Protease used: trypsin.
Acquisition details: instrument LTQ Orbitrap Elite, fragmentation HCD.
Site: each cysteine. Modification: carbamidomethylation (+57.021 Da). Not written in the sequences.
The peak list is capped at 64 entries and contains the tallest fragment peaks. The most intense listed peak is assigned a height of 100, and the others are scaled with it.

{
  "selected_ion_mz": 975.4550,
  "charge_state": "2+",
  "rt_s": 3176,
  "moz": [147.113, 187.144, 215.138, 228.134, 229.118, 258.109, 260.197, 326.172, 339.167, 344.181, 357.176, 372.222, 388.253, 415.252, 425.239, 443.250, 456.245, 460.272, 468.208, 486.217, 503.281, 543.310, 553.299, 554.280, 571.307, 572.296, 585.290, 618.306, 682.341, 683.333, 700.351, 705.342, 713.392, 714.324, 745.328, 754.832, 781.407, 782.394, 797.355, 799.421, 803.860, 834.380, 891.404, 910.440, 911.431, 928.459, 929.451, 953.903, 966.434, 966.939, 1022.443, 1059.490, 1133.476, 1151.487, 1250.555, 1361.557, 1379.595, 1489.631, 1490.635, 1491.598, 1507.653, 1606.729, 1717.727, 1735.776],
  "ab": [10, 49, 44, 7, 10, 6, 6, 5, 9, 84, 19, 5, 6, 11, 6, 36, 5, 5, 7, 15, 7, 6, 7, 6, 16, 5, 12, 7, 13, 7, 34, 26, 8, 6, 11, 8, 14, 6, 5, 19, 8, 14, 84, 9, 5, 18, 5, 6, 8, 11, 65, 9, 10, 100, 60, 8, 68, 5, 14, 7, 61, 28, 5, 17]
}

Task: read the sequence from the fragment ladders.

The precursor's neutral mass is 1948.895 Da, given m/z 975.4550 and charge 2+.

From the C-terminus, the y series, with water plus one proton (19.018) as its origin:
y1 147.113: +128.095 = K
y2 260.197: +113.084 = L/I
y3 388.253: +128.056 = Q
y4 503.281: +115.028 = D
y5 618.306: +115.025 = D
y6 705.342: +87.036 = S
y7 834.380: +129.038 = E
y8 891.404: +57.024 = G
y9 1022.443: +131.039 = M
y10 1151.487: +129.044 = E
y11 1250.555: +99.068 = V
y12 1379.595: +129.040 = E
y13 1507.653: +128.058 = Q
y14 1606.729: +99.076 = V
y15 1735.776: +129.047 = E
From the final y ion to the whole peptide (MH+): 214.13 = a gap, perhaps L/I + T

b series, N-terminal end first, starting from the mass of a proton (1.007):
b2 215.138: +214.131 = a gap, perhaps L/I + T
b3 344.181: +129.043 = E
b4 443.250: +99.069 = V
b5 571.307: +128.057 = Q
b6 700.351: +129.044 = E
b7 799.421: +99.070 = V
b8 928.459: +129.038 = E
b9 1059.490: +131.031 = M

Result: <214.131>EVQEVEMGESDDQLK, incomplete where a mass is shown. L = Leu or Ile.

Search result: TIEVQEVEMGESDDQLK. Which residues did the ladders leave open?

- TI: calculated 214.132, observed 214.131
The peptide's calculated mass is 1948.894 Da.

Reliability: high, 99%
Ions assigned: 147.113 is y1 | 187.144 is a2 | 215.138 is b2 | 228.134 is VQ internal | 229.118 is EV internal | 258.109 is QE internal | 260.197 is y2 | 326.172 is b3-18 | 339.167 is EVQ-18 internal | 344.181 is b3 | 357.176 is EVQ internal | 388.253 is y3 | 415.252 is a4 | 425.239 is b4-18 | 443.250 is b4 | 456.245 is VQEV internal | 486.217 is EVQE internal | 503.281 is y4 | 543.310 is a5 | 553.299 is b5-18 | 554.280 is b5-17 | 571.307 is b5 | 618.306 is y5 | 682.341 is b6-18 | 700.351 is b6 | 705.342 is y6 | 745.328 is y13-18^2 | 781.407 is b7-18 | 782.394 is b7-17 | 799.421 is b7 | 803.860 is y14^2 | 834.380 is y7 | 891.404 is y8 | 911.431 is b8-17 | 928.459 is b8 | 966.939 is p-17^2 | 1022.443 is y9 | 1059.490 is b9 | 1133.476 is y10-18 | 1151.487 is y10 | 1250.555 is y11 | 1379.595 is y12 | 1489.631 is y13-18 | 1490.635 is y13-17 | 1507.653 is y13 | 1606.729 is y14 | 1735.776 is y15